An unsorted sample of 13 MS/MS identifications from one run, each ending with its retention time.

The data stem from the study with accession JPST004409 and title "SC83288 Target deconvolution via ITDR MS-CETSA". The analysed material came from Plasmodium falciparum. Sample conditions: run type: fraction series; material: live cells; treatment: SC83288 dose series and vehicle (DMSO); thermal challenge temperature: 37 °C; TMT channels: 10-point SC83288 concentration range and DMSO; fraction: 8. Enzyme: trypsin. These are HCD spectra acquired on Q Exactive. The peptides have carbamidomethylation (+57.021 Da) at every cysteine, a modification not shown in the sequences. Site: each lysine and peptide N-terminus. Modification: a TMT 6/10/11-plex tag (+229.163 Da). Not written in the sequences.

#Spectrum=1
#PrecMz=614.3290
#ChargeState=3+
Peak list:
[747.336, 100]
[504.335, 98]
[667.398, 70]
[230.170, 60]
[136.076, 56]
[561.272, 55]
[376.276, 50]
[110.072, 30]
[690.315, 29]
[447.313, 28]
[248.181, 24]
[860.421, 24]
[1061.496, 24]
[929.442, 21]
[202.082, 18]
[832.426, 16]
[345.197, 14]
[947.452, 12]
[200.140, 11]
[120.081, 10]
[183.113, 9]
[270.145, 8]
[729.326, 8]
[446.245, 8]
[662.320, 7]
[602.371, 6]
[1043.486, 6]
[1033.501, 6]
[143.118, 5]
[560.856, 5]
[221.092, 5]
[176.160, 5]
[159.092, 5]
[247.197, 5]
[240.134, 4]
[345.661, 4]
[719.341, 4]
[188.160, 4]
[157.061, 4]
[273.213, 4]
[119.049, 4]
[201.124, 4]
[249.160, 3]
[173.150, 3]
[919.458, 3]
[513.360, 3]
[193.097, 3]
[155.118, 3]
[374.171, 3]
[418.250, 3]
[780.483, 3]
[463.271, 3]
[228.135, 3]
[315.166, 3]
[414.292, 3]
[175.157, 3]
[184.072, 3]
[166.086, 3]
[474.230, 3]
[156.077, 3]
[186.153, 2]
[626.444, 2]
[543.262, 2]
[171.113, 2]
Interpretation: N(deam)TDEGLSNIYGAK (confident, 99%)
Interpreted peaks:
y1 376.276
y2 447.313
y3 504.335
y4 667.398
y5 780.483
b1 345.197
b2 446.245
b3 561.272
b4 690.315
b5 747.336
b6 860.421
b7 947.452
b8 1061.496
b3-H2O 543.262
b5-H2O 729.326
b7-H2O 929.442
b8-H2O 1043.486
a2 418.250
a4 662.320
a5 719.341
a6 832.426
a7 919.458
a8 1033.501
internal-GL-CO 143.118
internal-GL 171.113
internal-LS-H2O 183.113
internal-SN-H2O 184.072
internal-YG-CO 193.097
internal-NI-CO 200.140
internal-LS 201.124
internal-SN 202.082
internal-YG 221.092
internal-NI 228.135
internal-LSN 315.166
imm Y 136.076
tag ion 230.170
RT: 44.3 min

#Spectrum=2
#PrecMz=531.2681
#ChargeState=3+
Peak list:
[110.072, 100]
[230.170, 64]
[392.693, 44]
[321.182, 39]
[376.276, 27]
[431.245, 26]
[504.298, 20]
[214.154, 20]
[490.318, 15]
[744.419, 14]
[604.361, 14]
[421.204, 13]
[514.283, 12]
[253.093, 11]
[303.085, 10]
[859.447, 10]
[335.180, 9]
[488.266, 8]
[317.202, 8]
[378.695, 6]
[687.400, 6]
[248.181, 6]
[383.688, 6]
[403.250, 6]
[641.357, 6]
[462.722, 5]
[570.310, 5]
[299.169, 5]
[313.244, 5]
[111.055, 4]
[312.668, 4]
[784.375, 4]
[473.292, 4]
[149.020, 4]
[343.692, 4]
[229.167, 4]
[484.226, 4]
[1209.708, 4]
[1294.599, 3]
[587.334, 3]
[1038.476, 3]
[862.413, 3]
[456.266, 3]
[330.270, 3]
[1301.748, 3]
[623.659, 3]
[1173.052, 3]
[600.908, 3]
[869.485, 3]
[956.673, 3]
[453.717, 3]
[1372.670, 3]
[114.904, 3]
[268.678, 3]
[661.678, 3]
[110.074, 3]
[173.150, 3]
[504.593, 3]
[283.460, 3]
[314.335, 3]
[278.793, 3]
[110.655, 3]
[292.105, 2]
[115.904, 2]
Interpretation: SNTHDGM(ox)NNK (confident, 99%)
Interpreted peaks:
y1 376.276
y2 490.318
y3 604.361
b1 317.202
b2 431.245
b4²⁺ 335.180
b5 784.375
b5²⁺ 392.693
b6²⁺ 421.204
y2-NH3 473.292
y3-NH3 587.334
y4-CH4SO 687.400
y5-CH4SO 744.419
y6-CH4SO 859.447
y6-NH3²⁺ 453.717
b3-H2O 514.283
b5-H2O²⁺ 383.688
b8-CH4SO 1038.476
a2 403.250
a3 504.298
internal-HD 253.093
imm H 110.072
tag ion 230.170
RT: 19.6 min

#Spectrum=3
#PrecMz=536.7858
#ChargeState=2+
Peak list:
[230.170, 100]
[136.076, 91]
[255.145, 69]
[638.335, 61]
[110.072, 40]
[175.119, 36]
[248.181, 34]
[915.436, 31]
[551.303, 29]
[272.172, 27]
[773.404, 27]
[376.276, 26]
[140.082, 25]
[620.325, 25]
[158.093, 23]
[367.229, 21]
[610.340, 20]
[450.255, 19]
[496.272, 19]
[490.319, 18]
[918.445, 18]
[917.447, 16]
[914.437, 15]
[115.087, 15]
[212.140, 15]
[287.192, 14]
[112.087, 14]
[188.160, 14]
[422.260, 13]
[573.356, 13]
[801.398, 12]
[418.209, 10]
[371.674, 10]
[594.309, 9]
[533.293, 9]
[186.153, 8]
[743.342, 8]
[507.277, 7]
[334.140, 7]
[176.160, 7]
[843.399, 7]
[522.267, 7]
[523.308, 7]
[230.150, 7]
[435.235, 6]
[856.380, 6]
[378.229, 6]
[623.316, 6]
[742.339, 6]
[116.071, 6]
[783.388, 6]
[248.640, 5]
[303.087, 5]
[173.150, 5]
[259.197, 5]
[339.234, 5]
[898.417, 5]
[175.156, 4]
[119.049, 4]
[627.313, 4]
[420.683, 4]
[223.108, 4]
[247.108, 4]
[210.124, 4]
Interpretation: GYTSYPR (confident, 99%)
Interpreted peaks:
y1 175.119
y2 272.172
y3 435.235
y4 522.267
y5 623.316
b1 287.192
b2 450.255
b3 551.303
b4 638.335
b5 801.398
y1-NH3 158.093
y2-NH3 255.145
y3-NH3 418.209
b3-H2O 533.293
b4-H2O 620.325
b5-H2O 783.388
a1 259.197
a2 422.260
a3 523.308
a4 610.340
a5 773.404
imm R-NH3 112.087
imm Y 136.076
tag ion 230.170
RT: 28.1 min

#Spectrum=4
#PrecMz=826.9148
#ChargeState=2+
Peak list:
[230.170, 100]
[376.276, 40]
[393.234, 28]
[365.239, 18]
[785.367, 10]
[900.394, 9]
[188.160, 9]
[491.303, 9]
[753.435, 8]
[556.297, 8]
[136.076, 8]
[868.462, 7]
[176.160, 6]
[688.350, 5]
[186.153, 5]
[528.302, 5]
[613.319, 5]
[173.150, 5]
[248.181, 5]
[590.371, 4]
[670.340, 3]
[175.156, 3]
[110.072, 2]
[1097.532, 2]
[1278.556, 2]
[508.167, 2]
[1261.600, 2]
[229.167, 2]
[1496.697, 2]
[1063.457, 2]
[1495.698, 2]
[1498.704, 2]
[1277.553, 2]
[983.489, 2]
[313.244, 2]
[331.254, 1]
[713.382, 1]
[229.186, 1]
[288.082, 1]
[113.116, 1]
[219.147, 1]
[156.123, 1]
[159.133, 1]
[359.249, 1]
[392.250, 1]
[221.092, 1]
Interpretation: YYGGN(deam)DYVDK (confident, 99%)
Interpreted peaks:
y1 376.276
y2 491.303
y3 590.371
y4 753.435
y5 868.462
y6 983.489
y8 1097.532
b1 393.234
b2 556.297
b3 613.319
b4 670.340
b5 785.367
b6 900.394
b7 1063.457
b9 1277.553
y1-NH3 359.249
a1 365.239
a2 528.302
internal-YG 221.092
internal-GN(deam)D 288.082
imm Y 136.076
tag ion 230.170
b9+i 1278.556
RT: 41.7 min

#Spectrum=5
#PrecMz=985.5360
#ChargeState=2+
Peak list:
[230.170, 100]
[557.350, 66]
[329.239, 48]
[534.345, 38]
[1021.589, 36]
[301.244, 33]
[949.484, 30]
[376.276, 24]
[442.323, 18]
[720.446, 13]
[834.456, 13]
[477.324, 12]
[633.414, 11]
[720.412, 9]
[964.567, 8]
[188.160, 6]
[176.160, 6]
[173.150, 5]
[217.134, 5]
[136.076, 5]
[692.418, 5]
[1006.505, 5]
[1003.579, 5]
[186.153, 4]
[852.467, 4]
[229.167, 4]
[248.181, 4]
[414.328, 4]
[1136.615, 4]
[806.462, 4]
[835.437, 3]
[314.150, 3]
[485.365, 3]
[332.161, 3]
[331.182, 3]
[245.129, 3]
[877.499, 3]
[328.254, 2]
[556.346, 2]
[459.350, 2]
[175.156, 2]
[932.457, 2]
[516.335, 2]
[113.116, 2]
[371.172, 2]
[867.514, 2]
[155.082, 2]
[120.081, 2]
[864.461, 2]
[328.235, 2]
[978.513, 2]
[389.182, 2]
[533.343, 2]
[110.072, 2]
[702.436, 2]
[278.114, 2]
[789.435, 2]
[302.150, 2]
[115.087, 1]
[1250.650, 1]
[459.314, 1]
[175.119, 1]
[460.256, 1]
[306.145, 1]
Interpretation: VLDYNN(deam)GPFSVGTK (confident, 99%)
Interpreted peaks:
y1 376.276
y2 477.324
y3 534.345
y4 633.414
y5 720.446
y6 867.514
y7 964.567
y8 1021.589
y9 1136.615
b1 329.239
b2 442.323
b3 557.350
b4 720.412
b5 834.456
b6 949.484
b7 1006.505
y2-H2O 459.314
y3-H2O 516.335
y5-H2O 702.436
y8-H2O 1003.579
b6-NH3 932.457
a1 301.244
a2 414.328
a4 692.418
a5 806.462
a7 978.513
internal-GP 155.082
internal-PF-CO 217.134
internal-PF 245.129
internal-YN 278.114
internal-GPF 302.150
internal-PFS-H2O 314.150
internal-PFS 332.161
internal-GPFS 389.182
imm F 120.081
imm Y 136.076
tag ion 230.170
RT: 54.8 min

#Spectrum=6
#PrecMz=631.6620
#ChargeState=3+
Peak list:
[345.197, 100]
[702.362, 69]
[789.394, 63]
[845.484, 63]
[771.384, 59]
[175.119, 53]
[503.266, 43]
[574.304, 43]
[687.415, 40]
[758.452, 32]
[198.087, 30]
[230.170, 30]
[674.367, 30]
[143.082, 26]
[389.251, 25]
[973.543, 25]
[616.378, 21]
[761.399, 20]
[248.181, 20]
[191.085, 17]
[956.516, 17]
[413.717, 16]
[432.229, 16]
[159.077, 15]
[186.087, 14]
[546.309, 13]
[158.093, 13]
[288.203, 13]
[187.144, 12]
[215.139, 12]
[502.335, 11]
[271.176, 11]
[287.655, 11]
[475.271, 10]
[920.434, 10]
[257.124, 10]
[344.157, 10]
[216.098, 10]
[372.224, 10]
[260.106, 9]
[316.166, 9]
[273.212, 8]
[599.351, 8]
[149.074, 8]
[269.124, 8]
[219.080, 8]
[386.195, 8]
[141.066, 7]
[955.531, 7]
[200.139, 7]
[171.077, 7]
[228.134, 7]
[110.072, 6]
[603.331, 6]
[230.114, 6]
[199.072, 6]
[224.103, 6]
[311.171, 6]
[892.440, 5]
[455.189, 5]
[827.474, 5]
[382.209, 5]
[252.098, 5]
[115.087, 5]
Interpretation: N(deam)SAAGASMQSAANITLR (confident, 99%)
Interpreted peaks:
y1 175.119
y2 288.203
y3 389.251
y4 502.335
y5 616.378
y6 687.415
y7 758.452
y8 845.484
y9 973.543
b1 345.197
b2 432.229
b3 503.266
b4 574.304
b6 702.362
b7 789.394
b8 920.434
y1-NH3 158.093
y2-NH3 271.176
y3-NH3 372.224
y5-NH3 599.351
y8-H2O 827.474
y9-H2O 955.531
y9-NH3 956.516
b7-H2O 771.384
a3 475.271
a4 546.309
a6 674.367
a7 761.399
a8 892.440
internal-AA-CO 115.087
internal-SA-H2O 141.066
internal-AA 143.082
internal-SA 159.077
internal-AN 186.087
internal-IT-CO 187.144
internal-SM-CO 191.085
internal-QS-H2O 198.087
internal-NI-CO 200.139
internal-IT 215.139
internal-QS 216.098
internal-SM 219.080
internal-NI 228.134
internal-SAA 230.114
internal-AAN 257.124
internal-MQ 260.106
internal-SAAN 344.157
tag ion 230.170
RT: 43.4 min

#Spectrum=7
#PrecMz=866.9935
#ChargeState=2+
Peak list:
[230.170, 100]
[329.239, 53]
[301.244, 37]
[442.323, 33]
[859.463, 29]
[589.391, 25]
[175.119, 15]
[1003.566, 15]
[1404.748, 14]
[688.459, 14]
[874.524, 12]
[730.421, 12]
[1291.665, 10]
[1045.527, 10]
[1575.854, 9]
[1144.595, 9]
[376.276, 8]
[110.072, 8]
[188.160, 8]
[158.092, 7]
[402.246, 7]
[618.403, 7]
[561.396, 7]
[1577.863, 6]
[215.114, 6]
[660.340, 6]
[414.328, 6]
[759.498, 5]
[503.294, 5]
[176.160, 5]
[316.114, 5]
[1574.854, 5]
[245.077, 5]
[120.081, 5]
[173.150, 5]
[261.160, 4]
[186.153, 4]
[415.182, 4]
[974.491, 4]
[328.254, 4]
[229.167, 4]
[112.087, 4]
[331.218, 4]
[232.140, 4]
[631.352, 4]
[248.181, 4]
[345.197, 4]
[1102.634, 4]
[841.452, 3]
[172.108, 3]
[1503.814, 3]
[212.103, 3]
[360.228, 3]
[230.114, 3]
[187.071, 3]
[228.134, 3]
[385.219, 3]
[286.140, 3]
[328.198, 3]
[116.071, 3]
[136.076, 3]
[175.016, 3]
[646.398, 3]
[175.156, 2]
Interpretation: VLFVADEVQTGLGR (confident, 99%)
Interpreted peaks:
y1 175.119
y2 232.140
y4 402.246
y5 503.294
y6 631.352
y7 730.421
y8 859.463
y9 974.491
y10 1045.527
y11 1144.595
y12 1291.665
y13 1404.748
b1 329.239
b2 442.323
b3 589.391
b4 688.459
b5 759.498
b6 874.524
b7 1003.566
b8 1102.634
y1-NH3 158.092
y2-NH3 215.114
y3-NH3 328.198
y4-NH3 385.219
y8-H2O 841.452
a1 301.244
a2 414.328
a3 561.396
internal-AD 187.071
internal-QT-H2O 212.103
internal-VQ 228.134
internal-QT 230.114
internal-DE 245.077
internal-LF 261.160
internal-VAD 286.140
internal-ADE 316.114
internal-LFV 360.228
internal-VADE 415.182
imm R-NH3 112.087
imm F 120.081
tag ion 230.170
RT: 57.7 min

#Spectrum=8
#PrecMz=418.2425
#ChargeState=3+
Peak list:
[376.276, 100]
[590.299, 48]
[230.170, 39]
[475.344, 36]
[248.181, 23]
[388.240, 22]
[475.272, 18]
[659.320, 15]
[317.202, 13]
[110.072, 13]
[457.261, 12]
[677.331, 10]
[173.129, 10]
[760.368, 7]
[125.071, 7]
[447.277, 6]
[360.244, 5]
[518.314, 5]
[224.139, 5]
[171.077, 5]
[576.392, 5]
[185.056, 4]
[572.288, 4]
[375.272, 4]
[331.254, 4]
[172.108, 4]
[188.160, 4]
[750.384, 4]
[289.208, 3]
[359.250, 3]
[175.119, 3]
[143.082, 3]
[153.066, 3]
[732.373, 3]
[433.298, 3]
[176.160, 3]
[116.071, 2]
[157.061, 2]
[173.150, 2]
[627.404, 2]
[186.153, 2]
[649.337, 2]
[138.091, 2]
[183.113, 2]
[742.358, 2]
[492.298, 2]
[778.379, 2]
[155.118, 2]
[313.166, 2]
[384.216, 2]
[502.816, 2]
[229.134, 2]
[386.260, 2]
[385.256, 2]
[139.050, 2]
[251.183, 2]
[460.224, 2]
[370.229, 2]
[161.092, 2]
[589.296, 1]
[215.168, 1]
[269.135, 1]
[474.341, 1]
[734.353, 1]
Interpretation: SASDSTVK (confident, 99%)
Interpreted peaks:
y1 376.276
y2 475.344
y3 576.392
b1 317.202
b2 388.240
b3 475.272
b4 590.299
b5 677.331
b6 778.379
y1-NH3 359.250
b2-H2O 370.229
b3-H2O 457.261
b4-H2O 572.288
b5-H2O 659.320
b6-H2O 760.368
a1 289.208
a2 360.244
a3 447.277
a5 649.337
a6 750.384
tag ion 230.170
RT: 25.2 min

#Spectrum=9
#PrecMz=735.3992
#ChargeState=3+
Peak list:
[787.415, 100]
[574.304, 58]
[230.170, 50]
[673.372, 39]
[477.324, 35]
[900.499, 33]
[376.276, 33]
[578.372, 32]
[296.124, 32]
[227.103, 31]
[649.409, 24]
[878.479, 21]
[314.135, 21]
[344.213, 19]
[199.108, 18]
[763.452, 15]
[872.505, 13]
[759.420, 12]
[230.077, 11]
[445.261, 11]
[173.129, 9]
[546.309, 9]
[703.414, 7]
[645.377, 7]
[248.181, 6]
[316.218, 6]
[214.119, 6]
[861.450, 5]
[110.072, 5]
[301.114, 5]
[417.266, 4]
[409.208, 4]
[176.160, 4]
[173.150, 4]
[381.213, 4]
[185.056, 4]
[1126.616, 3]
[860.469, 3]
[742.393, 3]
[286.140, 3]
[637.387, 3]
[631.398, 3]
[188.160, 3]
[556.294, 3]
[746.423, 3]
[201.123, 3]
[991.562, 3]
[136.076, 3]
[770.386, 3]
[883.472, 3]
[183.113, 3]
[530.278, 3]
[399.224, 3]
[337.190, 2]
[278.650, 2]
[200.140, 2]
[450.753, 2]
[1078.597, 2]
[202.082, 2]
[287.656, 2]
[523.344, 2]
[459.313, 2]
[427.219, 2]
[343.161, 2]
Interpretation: NTEVNLPESLN(deam)NATTK (confident, 98%)
Interpreted peaks:
y1 376.276
y2 477.324
y3 578.372
y4 649.409
y5 763.452
y6 878.479
y7 991.562
y8 1078.597
b1 344.213
b2 445.261
b3 574.304
b4 673.372
b5 787.415
b6 900.499
y2-H2O 459.313
y4-H2O 631.398
y5-NH3 746.423
y6-H2O 860.469
y6-NH3 861.450
b3-H2O 556.294
b5-NH3 770.386
b6-NH3 883.472
a1 316.218
a2 417.266
a3 546.309
a4 645.377
a5 759.420
a6 872.505
internal-SL-CO 173.129
internal-SL-H2O 183.113
internal-PE-CO 199.108
internal-SL 201.123
internal-N(deam)N-CO 202.082
internal-VN 214.119
internal-PE 227.103
internal-N(deam)N 230.077
internal-PES-H2O 296.124
internal-N(deam)NA 301.114
internal-PES 314.135
internal-EVN 343.161
internal-LPES 427.219
tag ion 230.170
RT: 45.2 min

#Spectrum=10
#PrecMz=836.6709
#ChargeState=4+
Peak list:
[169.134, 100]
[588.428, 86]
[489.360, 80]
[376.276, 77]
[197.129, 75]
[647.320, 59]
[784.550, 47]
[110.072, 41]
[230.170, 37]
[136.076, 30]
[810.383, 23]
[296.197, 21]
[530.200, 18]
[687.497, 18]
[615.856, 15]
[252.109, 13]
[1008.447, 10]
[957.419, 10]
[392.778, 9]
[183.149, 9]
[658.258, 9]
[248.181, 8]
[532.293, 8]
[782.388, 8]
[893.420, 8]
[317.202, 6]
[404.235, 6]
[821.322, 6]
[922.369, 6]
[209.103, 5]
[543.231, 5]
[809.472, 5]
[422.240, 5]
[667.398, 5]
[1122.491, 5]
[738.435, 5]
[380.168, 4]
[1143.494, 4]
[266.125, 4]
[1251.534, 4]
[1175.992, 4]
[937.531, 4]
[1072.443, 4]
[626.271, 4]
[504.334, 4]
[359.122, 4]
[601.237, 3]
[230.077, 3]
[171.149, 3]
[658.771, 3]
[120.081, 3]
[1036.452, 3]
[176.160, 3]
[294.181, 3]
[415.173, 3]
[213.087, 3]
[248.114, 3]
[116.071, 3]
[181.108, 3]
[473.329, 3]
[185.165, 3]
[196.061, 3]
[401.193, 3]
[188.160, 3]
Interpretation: SSQDYM(ox)N(deam)NELTYGAHNYDPIPVVLK (probable, 85%); SSQDYM(ox)NN(deam)ELTYGAHNYDPIPVVLK (unlikely, 5%)
Too few site-determining ions to place the modification firmly.
Interpreted peaks for the leading candidate:
y1 376.276
y2 489.360
y3 588.428
y4 687.497
y5 784.550
y5²⁺ 392.778
b1 317.202
b2 404.235
b3 532.293
b4 647.320
b5 810.383
b6 957.419
b7 1072.443
b16²⁺ 1036.452
b6-CH4SO 893.420
b7-CH4SO 1008.447
b8-CH4SO 1122.491
b9-CH4SO 1251.534
a5 782.388
internal-PV-CO 169.134
internal-AH-CO 181.108
internal-PV 197.129
internal-AH 209.103
internal-DP 213.087
internal-N(deam)N 230.077
internal-HN 252.109
internal-GAH 266.125
internal-PVV 296.197
internal-N(deam)NE 359.122
internal-GAHN 380.168
internal-HNY 415.173
internal-HNYD 530.200
imm H 110.072
imm Y 136.076
tag ion 230.170
RT: 54.1 min

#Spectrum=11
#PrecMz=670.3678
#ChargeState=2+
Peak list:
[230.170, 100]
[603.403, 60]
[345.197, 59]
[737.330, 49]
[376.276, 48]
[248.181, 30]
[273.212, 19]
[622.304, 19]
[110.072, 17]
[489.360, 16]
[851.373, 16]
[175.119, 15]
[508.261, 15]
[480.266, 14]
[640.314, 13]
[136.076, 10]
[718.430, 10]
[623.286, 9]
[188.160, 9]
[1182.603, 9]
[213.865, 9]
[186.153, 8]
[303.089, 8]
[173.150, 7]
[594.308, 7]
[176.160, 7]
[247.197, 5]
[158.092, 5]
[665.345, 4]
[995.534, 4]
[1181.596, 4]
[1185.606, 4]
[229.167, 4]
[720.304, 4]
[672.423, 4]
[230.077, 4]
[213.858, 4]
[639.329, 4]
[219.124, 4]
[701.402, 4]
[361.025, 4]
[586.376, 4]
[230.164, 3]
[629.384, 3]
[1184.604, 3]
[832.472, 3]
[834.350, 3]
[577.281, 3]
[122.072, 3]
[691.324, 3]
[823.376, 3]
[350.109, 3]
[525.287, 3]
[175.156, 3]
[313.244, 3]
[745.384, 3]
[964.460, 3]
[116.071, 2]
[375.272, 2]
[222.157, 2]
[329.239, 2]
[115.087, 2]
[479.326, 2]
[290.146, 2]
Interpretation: DYNN(deam)NIK (confident, 99%)
Interpreted peaks:
y1 376.276
y2 489.360
y3 603.403
y4 718.430
y5 832.472
y6 995.534
b1 345.197
b2 508.261
b3 622.304
b4 737.330
b5 851.373
b6 964.460
y3-NH3 586.376
y4-NH3 701.402
b4-NH3 720.304
b5-NH3 834.350
a2 480.266
a3 594.308
a5 823.376
internal-NN(deam) 230.077
imm Y 136.076
tag ion 230.170
RT: 32.6 min

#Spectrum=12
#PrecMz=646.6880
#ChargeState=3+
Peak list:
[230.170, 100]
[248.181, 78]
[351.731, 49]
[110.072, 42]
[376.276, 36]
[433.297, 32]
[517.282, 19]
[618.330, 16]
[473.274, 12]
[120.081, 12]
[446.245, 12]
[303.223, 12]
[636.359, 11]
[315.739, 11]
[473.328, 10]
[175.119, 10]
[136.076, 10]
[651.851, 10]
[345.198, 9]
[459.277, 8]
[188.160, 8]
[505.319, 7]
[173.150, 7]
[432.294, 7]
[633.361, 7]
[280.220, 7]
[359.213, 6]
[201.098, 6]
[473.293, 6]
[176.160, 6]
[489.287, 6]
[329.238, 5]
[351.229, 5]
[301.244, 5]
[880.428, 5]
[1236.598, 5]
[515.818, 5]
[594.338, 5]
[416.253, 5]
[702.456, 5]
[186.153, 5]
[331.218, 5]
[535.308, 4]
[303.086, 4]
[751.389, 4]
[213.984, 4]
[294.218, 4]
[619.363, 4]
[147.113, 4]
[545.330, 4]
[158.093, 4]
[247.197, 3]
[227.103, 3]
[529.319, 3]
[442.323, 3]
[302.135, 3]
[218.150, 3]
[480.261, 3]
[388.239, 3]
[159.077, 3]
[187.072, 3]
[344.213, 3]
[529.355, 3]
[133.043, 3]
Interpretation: KN(deam)ENIEDMEK (confident, 99%)
Interpreted peaks:
y1 376.276
y2 505.319
y3 636.359
y4 751.389
y5 880.428
y8 1236.598
b1²⁺ 294.218
b2 702.456
b2²⁺ 351.731
b3²⁺ 416.253
b4²⁺ 473.274
b6²⁺ 594.338
b7²⁺ 651.851
tag ion 230.170
RT: 36.2 min

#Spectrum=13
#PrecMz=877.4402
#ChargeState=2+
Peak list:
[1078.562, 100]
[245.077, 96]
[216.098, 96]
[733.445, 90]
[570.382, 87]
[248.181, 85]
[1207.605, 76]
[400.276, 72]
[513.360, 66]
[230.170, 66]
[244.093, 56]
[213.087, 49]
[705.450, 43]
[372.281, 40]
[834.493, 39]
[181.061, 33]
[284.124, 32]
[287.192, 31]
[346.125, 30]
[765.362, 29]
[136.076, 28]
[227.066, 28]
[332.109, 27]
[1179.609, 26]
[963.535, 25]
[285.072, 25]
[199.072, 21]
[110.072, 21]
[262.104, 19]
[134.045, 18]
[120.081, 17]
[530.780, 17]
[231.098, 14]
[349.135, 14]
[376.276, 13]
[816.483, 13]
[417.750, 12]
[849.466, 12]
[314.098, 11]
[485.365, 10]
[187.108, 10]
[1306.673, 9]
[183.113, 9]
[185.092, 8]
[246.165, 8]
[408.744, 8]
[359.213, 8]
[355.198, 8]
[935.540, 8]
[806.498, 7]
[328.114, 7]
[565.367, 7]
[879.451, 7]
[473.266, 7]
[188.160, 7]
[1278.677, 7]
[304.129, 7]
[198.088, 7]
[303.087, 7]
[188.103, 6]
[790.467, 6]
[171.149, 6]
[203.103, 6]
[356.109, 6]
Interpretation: GILGYTEDEVVSQD (confident, 99%)
Interpreted peaks:
y1 134.045
y2 262.104
y3 349.135
b1 287.192
b2 400.276
b3 513.360
b4 570.382
b5 733.445
b6 834.493
b7 963.535
b8 1078.562
b9 1207.605
b10 1306.673
y2-H2O 244.093
y2-NH3 245.077
y3-NH3 332.109
b6-H2O 816.483
a2 372.281
a3 485.365
a5 705.450
a6 806.498
a7 935.540
a9 1179.609
a10 1278.677
internal-VS 187.108
internal-SQ-CO 188.103
internal-SQ-H2O 198.088
internal-TE-CO 203.103
internal-TE-H2O 213.087
internal-SQ 216.098
internal-TE 231.098
internal-TED-H2O 328.114
internal-TED 346.125
imm Y 136.076
tag ion 230.170
RT: 58.2 min